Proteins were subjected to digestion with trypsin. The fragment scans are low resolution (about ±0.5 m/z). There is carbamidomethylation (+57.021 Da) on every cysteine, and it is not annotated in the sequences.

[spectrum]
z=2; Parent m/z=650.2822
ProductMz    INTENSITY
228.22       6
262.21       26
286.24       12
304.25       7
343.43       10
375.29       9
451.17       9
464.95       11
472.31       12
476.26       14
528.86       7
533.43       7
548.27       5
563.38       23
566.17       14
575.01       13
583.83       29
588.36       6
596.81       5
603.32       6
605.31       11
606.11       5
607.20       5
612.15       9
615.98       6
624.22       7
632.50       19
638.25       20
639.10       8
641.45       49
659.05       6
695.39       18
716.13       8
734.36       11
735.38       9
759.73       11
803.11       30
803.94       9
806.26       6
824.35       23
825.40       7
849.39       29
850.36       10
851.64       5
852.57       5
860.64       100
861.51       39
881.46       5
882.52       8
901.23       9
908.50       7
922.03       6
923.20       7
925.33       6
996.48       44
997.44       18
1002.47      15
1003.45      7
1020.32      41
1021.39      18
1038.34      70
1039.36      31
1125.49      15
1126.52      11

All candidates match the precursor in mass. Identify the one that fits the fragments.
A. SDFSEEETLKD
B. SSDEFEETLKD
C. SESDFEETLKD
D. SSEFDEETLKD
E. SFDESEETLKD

SSEFDEETLKD, candidate D. Count of matched b and y ions: 12 for A, 15 for B, 15 for C, 18 for D and 13 for E.

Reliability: very high
Matched peaks:
262.21: y2
286.24: b3-H2O
304.25: b3
375.29: y3
451.17: b4
476.26: y4
548.27: b5-H2O
563.38: y9^2+
566.17: b5
583.83: b10^2+
588.36: y5-NH3
605.31: y5
641.45: p-H2O^2+
695.39: b6
734.36: y6
806.26: b7-H2O
824.35: b7
825.40: b7 M+1
849.39: y7
850.36: y7 M+1
925.33: b8
996.48: y8
997.44: y8 M+1
1038.34: b9
1039.36: b9 M+1
1125.49: y9
1126.52: y9 M+1